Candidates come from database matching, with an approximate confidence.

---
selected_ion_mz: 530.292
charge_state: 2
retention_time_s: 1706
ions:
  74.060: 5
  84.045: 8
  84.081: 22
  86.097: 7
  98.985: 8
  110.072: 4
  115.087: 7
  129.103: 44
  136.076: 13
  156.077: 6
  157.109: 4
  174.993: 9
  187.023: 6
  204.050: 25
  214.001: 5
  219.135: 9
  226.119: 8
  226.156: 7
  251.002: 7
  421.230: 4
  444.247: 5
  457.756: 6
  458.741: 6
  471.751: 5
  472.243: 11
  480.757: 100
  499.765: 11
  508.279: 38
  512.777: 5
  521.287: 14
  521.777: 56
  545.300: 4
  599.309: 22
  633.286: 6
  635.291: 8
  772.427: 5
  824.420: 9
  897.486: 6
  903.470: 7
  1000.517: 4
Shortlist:
1. RMARTPQTV [99%]
Chemical formula: C43H78N16O13S | Theoretical neutral mass: 1058.5655 Da | Bond coverage: 6 of 8 | Observed mass: 1058.569 Da | Order taken from the database: A3-R4, P6-Q7
Peak annotations: [(74.060, "immonium T"), (84.045, "immonium Q-17"), (219.135, "y(2)"), (421.230, "b(7)^2"), (444.247, "y(4)"), (471.751, "b(8)^2"), (521.287, "prec-18^2"), (521.777, "prec-17^2"), (545.300, "y(5)"), (599.309, "b(5)-17"), (772.427, "y(7)"), (824.420, "b(7)-17"), (903.470, "y(8)")]

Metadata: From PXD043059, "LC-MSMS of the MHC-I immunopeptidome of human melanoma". The sample under study is from Homo sapiens. The sample: extract: MHC class I immunoprecipitated peptides. The workflow contained no protease digestion step. What were the spectra measured on? orbitrap.